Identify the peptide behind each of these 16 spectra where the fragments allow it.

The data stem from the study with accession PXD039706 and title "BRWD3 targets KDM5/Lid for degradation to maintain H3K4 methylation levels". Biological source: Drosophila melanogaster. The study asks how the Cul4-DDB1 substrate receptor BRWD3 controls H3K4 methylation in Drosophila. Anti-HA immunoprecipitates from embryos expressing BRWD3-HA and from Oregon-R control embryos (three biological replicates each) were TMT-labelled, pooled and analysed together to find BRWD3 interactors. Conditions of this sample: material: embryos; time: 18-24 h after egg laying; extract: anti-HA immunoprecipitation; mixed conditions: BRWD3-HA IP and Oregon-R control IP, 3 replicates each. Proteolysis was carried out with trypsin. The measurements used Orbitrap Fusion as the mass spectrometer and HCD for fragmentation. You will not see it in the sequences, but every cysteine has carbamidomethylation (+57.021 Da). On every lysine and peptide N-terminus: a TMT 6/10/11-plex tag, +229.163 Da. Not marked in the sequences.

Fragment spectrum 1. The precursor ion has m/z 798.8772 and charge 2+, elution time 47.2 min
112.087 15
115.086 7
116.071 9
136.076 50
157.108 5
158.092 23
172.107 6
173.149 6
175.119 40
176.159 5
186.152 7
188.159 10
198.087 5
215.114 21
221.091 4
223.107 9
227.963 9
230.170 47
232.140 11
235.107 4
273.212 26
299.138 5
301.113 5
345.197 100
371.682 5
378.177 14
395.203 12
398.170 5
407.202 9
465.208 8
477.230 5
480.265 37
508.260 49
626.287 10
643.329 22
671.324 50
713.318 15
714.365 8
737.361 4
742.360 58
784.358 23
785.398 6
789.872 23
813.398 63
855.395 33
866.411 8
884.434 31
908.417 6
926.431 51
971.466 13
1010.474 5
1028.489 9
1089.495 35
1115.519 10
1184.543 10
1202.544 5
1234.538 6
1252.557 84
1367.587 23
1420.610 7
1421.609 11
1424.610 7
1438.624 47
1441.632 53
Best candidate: DYYAAASGSSYGR, near certain, 99%
Chemical formula: C67[13C]4H102N17[15N]O24
Matched intensity: 78%
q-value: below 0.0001
Neutral mass: 1595.740 Da
Peaks accounted for:
175.119,y1
232.140,y2
395.203,y3
626.287,y6
713.318,y7
784.358,y8
855.395,y9
926.431,y10
1089.495,y11
1252.557,y12
345.197,b1
508.260,b2
671.324,b3
742.360,b4
813.398,b5
884.434,b6
971.466,b7
1028.489,b8
1115.519,b9
1202.544,b10
157.108,y1-H2O
158.092,y1-NH3
215.114,y2-NH3
378.177,y3-NH3
465.208,y4-NH3
908.417,y10-H2O
1234.538,y12-H2O
1010.474,b8-H2O
1184.543,b10-H2O
480.265,a2
643.329,a3
714.365,a4
785.398,a5
789.872,prec-H2O++
221.091,internal YG
235.107,internal YA
398.170,internal YYA
112.087,Imm-R-NH3
136.076,Imm-Y
230.170,tag ion

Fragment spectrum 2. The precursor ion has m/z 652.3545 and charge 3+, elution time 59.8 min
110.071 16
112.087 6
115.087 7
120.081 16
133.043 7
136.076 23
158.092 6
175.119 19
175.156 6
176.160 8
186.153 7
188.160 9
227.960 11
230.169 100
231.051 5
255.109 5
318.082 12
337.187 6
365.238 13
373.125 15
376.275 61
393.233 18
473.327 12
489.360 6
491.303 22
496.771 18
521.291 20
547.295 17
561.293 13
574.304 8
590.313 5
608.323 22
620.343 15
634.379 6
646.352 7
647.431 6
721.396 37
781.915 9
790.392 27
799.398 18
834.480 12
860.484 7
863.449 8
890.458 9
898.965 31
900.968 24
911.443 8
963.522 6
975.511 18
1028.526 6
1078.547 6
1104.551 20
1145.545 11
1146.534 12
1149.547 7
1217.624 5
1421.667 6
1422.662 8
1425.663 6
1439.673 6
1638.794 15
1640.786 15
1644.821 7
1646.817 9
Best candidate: YQSIRDEITEDK, near certain, 99%
Chemical formula: C79[13C]8H141N19[15N]2O29
Matched intensity: 50%
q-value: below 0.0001
Neutral mass: 1954.042 Da
Peaks accounted for:
376.275,y1
491.303,y2
620.343,y3
834.480,y5
963.522,y6
1078.547,y7
781.915,y11++
393.233,b1
521.291,b2
608.323,b3
496.771,b6++
561.293,b7++
790.392,b11++
590.313,b3-H2O
860.484,b5-NH3
975.511,b6-NH3
1104.551,b7-NH3
1217.624,b8-NH3
365.238,a1
646.352,prec-H2O+++
112.087,Imm-R-NH3
136.076,Imm-Y
230.169,tag ion

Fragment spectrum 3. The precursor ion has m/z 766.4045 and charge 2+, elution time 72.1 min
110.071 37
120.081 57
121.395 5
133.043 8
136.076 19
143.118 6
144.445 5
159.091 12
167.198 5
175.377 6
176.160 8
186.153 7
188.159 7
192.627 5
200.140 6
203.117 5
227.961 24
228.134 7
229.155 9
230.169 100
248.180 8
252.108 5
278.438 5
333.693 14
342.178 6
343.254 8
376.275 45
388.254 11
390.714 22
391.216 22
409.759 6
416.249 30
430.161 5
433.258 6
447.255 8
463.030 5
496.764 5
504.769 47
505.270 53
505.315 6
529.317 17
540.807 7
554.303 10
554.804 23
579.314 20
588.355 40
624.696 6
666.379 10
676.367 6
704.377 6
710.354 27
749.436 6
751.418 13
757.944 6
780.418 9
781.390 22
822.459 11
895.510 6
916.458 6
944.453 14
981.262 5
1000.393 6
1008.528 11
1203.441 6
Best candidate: WYMAYPDK, near certain, 99%
Chemical formula: C68[13C]8H108N12[15N]2O17S
Matched intensity: 39%
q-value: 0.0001
Neutral mass: 1530.794 Da
Peaks accounted for:
376.275,y1
588.355,y3
751.418,y4
822.459,y5
416.249,b1
579.314,b2
710.354,b3
781.390,b4
944.453,b5
388.254,a1
916.458,a5
136.076,Imm-Y
159.091,Imm-W
230.169,tag ion

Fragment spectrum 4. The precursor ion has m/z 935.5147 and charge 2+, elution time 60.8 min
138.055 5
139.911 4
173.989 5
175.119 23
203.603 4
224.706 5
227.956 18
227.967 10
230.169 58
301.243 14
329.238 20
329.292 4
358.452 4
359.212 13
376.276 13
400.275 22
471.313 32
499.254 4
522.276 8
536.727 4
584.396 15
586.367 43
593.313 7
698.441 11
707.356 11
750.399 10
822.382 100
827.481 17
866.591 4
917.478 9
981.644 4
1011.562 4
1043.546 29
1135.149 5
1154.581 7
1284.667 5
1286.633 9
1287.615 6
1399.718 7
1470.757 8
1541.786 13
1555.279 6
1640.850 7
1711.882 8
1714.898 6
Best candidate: VAALNEPSTGDLQGIR, near certain, 99%
Chemical formula: C77[13C]4H137N22[15N]O27
Matched intensity: 56%
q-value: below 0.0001
Neutral mass: 1869.015 Da
Peaks accounted for:
175.119,y1
586.367,y5
1043.546,y10
522.276,y10++
1286.633,y12
1399.718,y13
1470.757,y14
1541.786,y15
329.238,b1
400.275,b2
471.313,b3
584.396,b4
698.441,b5
827.481,b6
1011.562,b8
1284.667,b11
1154.581,y11-H2O
301.243,a1
230.169,tag ion

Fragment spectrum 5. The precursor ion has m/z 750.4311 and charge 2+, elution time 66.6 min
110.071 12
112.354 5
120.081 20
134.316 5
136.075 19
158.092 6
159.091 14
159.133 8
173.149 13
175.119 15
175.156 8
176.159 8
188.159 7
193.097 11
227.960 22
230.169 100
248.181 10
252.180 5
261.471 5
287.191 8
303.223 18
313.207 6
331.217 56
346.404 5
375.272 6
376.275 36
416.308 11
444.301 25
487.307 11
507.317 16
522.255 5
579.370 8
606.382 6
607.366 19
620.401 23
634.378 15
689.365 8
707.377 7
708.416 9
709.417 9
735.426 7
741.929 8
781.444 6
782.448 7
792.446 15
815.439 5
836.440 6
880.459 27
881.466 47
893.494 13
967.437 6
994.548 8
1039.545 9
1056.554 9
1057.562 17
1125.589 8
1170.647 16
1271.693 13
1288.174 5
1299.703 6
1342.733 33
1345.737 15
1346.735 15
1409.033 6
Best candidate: TIYTGDLMK, near certain, 99%
Chemical formula: C62[13C]8H116N12[15N]2O19S
Matched intensity: 46%
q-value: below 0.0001
Neutral mass: 1498.848 Da
Peaks accounted for:
376.275,y1
507.317,y2
620.401,y3
735.426,y4
792.446,y5
893.494,y6
1056.554,y7
331.217,b1
444.301,b2
607.366,b3
708.416,b4
880.459,b6
1039.545,y7-NH3
303.223,a1
416.308,a2
579.370,a3
136.075,Imm-Y
230.169,tag ion

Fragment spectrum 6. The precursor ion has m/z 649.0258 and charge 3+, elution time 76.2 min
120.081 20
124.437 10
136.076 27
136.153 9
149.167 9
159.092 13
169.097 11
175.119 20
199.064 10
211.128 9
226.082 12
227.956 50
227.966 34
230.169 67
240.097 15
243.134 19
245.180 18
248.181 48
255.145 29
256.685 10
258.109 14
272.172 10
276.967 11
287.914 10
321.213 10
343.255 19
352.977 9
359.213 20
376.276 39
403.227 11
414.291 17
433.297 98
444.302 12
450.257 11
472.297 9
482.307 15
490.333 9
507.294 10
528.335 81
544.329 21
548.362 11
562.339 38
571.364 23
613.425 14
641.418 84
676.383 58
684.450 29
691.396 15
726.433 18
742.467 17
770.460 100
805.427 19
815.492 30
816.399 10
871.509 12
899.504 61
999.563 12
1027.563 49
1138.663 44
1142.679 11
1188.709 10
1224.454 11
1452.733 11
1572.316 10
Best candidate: IANLEEQLENEGK, near certain, 99%
Chemical formula: C78[13C]8H143N19[15N]2O29
Matched intensity: 54%
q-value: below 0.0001
Neutral mass: 1944.056 Da
Peaks accounted for:
376.276,y1
433.297,y2
562.339,y3
676.383,y4
805.427,y5
343.255,b1
414.291,b2
528.335,b3
641.418,b4
770.460,b5
899.504,b6
1027.563,b7
544.329,y3-H2O
613.425,a4
742.467,a5
871.509,a6
999.563,a7
240.097,internal EQ-H2O
243.134,internal LE
258.109,internal EQ
230.169,tag ion

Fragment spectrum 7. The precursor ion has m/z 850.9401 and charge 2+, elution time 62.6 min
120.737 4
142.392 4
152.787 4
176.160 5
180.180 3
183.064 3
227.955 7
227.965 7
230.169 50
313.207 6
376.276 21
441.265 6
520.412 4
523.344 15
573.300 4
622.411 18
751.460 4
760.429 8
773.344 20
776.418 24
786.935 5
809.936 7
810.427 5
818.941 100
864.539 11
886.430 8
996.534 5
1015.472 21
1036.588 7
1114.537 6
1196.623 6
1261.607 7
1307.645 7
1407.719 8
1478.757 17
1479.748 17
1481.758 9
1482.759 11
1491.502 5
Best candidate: M(+15.99)QCGDLEVFK, near certain, 99%
Chemical formula: C68[13C]8H123N15[15N]2O22S2
Matched intensity: 65%
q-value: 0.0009
Neutral mass: 1699.866 Da
Peaks accounted for:
376.276,y1
523.344,y2
622.411,y3
751.460,y4
864.539,y5
1036.588,y7
1196.623,y8
1307.645,y9-NH3
441.265,b2-CH4SO
773.344,b5-CH4SO
886.430,b6-CH4SO
1015.472,b7-CH4SO
1114.537,b8-CH4SO
1261.607,b9-CH4SO
818.941,prec-CH4SO++
230.169,tag ion

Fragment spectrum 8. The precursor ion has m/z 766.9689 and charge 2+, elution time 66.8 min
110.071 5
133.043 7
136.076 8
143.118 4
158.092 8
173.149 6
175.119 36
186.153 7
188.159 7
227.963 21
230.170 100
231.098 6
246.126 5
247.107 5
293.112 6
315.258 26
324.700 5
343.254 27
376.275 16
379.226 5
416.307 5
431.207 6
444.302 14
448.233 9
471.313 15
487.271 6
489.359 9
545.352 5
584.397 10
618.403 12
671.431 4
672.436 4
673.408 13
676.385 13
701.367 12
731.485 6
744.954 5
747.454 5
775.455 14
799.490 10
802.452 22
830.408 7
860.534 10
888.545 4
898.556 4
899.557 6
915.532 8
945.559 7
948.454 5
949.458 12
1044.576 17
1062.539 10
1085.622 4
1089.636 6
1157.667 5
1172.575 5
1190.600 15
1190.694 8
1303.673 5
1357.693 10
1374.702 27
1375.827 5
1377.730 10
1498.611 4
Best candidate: LTTQELELK, near certain, 99%
Chemical formula: C63[13C]8H123N13[15N]2O21
Matched intensity: 44%
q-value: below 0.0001
Neutral mass: 1531.923 Da
Peaks accounted for:
376.275,y1
489.359,y2
618.403,y3
731.485,y4
860.534,y5
1089.636,y7
1190.694,y8
343.254,b1
444.302,b2
545.352,b3
673.408,b4
802.452,b5
915.532,b6
1044.576,b7
1157.667,b8
315.258,a1
416.307,a2
230.170,tag ion

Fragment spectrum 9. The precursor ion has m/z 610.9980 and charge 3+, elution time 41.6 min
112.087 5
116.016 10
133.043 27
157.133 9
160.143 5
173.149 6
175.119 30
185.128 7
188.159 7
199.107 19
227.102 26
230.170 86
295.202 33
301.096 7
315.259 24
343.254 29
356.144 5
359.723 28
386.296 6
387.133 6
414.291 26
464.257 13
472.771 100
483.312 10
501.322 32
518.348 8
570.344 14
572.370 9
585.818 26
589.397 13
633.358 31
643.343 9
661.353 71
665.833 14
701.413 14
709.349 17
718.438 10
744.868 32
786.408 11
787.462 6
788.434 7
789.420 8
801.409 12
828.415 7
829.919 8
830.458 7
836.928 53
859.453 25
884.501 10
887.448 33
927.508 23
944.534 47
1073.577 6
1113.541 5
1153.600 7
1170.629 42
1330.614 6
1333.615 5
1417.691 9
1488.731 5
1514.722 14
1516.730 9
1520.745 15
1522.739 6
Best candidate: LASCPEPEEGKR, near certain, 99%
Chemical formula: C72[13C]8H133N19[15N]2O25S
Matched intensity: 79%
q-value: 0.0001
Neutral mass: 1829.972 Da
Peaks accounted for:
175.119,y1
589.397,y3
295.202,y3++
718.438,y4
359.723,y4++
944.534,y6
472.771,y6++
1073.577,y7
1170.629,y8
585.818,y8++
665.833,y9++
1417.691,y10
709.349,y10++
1488.731,y11
744.868,y11++
343.254,b1
414.291,b2
501.322,b3
661.353,b4
887.448,b6
1113.541,b8
572.370,y3-NH3
701.413,y4-NH3
830.458,y5-NH3
927.508,y6-NH3
464.257,y6-NH3++
1153.600,y8-NH3
483.312,b3-H2O
643.343,b4-H2O
315.259,a1
386.296,a2
633.358,a4
859.453,a6
199.107,internal PE-CO
227.102,internal PE
356.144,internal EPE
387.133,internal CPE
112.087,Imm-R-NH3
133.043,Imm-C(cam)
230.170,tag ion

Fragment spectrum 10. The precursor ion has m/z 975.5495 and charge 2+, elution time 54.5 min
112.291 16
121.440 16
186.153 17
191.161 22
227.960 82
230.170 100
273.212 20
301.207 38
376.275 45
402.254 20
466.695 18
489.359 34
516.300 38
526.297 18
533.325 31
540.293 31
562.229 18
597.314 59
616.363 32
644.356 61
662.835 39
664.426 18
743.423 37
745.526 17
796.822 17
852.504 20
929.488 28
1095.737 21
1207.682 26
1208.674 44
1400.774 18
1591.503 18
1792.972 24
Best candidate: ATNQVGEAVSTSSLK, near certain, 99%
Chemical formula: C77[13C]8H146N20[15N]2O29
Matched intensity: 46%
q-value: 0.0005
Neutral mass: 1949.084 Da
Peaks accounted for:
376.275,y1
489.359,y2
1207.682,y10
301.207,b1
402.254,b2
516.300,b3
644.356,b4
743.423,b5
929.488,b7
273.212,a1
616.363,a4
230.170,tag ion

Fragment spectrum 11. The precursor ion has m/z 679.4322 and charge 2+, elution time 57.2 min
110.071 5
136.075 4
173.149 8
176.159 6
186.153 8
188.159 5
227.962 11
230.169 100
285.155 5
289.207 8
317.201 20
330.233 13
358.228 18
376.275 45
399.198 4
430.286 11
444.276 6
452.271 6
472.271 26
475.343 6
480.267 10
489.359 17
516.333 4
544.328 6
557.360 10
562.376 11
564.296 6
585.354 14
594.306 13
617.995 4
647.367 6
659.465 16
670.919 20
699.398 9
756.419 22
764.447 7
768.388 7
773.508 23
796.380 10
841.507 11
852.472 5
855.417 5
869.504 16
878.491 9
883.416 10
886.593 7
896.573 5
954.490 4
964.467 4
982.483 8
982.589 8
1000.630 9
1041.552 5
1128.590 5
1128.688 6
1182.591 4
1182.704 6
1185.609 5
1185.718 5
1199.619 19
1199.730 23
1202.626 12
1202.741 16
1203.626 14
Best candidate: QNINGIIK, near certain, 99%
Chemical formula: C55[13C]8H110N14[15N]2O16
Matched intensity: 54%
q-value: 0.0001
Neutral mass: 1356.850 Da
Peaks accounted for:
376.275,y1
489.359,y2
659.465,y4
330.233,y4++
773.508,y5
886.593,y6
1000.630,y7
358.228,b1
472.271,b2
585.354,b3
699.398,b4
756.419,b5
869.504,b6
982.589,b7
852.472,b6-NH3
444.276,a2
557.360,a3
841.507,a6
670.919,prec-NH3++
285.155,internal ING
399.198,internal NING
230.169,tag ion

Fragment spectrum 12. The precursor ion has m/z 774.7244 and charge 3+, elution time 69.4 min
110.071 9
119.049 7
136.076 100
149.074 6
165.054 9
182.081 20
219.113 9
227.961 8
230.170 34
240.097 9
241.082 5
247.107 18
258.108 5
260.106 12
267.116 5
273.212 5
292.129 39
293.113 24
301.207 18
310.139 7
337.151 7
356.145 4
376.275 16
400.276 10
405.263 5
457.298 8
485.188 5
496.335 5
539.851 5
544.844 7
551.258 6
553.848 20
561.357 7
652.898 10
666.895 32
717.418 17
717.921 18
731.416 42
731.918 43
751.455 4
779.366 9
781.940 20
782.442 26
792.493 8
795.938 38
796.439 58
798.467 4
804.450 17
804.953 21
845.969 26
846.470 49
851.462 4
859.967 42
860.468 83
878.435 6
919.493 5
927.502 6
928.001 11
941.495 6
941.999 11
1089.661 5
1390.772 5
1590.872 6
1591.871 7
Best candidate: MNSLQADDTAIYYCAK, toss-up, 60%
Neutral mass: 2321.151 Da
Peaks accounted for:
376.275,y1
136.076,Imm-Y
230.170,tag ion

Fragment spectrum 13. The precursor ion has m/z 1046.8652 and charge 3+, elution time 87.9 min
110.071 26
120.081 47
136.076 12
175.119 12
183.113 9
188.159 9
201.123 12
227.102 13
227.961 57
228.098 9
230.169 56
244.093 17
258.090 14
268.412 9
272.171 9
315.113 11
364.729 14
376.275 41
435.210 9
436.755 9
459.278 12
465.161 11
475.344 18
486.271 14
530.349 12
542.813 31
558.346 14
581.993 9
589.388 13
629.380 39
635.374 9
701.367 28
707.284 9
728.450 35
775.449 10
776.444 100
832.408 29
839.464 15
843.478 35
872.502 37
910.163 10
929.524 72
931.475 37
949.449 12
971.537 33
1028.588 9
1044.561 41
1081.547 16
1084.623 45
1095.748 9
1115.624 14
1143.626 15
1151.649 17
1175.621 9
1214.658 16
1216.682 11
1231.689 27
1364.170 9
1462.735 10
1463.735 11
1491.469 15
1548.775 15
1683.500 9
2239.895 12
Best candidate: DLQDMVLVAPNNHSAEVANDPFLFPR, very likely, 90%
Chemical formula: C137[13C]4H217N36[15N]O42S
Matched intensity: 34%
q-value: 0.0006
Neutral mass: 3137.574 Da
Peaks accounted for:
175.119,y1
272.171,y2
776.444,y6
1175.621,y10
1462.735,y13
701.367,b4
832.408,b5
931.475,b6
1044.561,b7
1143.626,b8
1214.658,b9
558.346,a3
110.071,Imm-H
120.081,Imm-F
230.169,tag ion
1463.735,y13 13C

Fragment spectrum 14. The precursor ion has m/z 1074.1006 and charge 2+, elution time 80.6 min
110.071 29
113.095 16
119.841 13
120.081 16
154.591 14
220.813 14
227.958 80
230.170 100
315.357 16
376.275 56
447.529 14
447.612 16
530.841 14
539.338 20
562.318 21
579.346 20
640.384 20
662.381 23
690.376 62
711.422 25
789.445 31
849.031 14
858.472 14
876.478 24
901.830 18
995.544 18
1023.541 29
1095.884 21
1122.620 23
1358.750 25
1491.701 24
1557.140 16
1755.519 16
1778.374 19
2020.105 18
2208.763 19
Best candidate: GFQQVSFVNSIATYK, near certain, 99%
Chemical formula: C94[13C]8H157N21[15N]2O27
Matched intensity: 55%
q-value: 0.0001
Neutral mass: 2146.187 Da
Peaks accounted for:
376.275,y1
539.338,y2
640.384,y3
711.422,y4
1358.750,y10
562.318,b3
690.376,b4
789.445,b5
876.478,b6
1023.541,b7
1122.620,b8
858.472,b6-H2O
662.381,a4
995.544,a7
120.081,Imm-F
230.170,tag ion

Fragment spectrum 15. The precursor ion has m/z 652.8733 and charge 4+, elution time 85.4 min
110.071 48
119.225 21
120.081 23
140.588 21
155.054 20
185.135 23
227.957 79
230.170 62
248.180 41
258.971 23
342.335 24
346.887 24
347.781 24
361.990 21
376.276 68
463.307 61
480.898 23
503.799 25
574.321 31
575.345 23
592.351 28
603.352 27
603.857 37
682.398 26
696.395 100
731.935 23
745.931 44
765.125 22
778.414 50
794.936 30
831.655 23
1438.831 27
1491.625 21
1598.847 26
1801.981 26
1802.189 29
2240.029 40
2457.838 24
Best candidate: VLQTLIDHGANVNLIDAESK, very likely, 90%
Chemical formula: C109[13C]8H196N28[15N]2O36
Matched intensity: 40%
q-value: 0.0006
Neutral mass: 2607.464 Da
Peaks accounted for:
376.276,y1
463.307,y2
592.351,y3
778.414,y5
575.345,b8++
603.857,b9++
696.395,b11++
745.931,b12++
110.071,Imm-H
230.170,tag ion

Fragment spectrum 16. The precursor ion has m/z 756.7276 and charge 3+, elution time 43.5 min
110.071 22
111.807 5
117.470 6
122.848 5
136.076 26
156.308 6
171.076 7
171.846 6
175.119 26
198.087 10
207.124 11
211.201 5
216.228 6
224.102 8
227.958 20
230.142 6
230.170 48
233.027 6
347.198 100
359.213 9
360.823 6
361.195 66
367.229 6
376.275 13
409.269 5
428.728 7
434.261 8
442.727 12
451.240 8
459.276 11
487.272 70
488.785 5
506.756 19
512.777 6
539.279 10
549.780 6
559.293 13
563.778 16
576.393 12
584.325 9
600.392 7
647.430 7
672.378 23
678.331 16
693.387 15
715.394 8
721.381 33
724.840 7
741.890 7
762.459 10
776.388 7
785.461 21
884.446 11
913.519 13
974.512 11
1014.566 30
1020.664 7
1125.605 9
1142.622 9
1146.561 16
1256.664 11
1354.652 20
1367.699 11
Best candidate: EQPHYQNQTQILQQQR, near certain, 99%
Chemical formula: C94[13C]4H155N30[15N]O31
Matched intensity: 57%
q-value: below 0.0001
Neutral mass: 2267.161 Da
Peaks accounted for:
175.119,y1
559.293,y4
672.378,y5
785.461,y6
913.519,y7
1014.566,y8
1142.622,y9
1256.664,y10
359.213,b1
487.272,b2
584.325,b3
721.381,b4
361.195,b4++
884.446,b5
442.727,b5++
506.756,b6++
563.778,b7++
678.331,b9++
1125.605,y9-NH3
1367.699,y11-NH3
459.276,a2
693.387,a4
110.071,Imm-H
136.076,Imm-Y
230.170,tag ion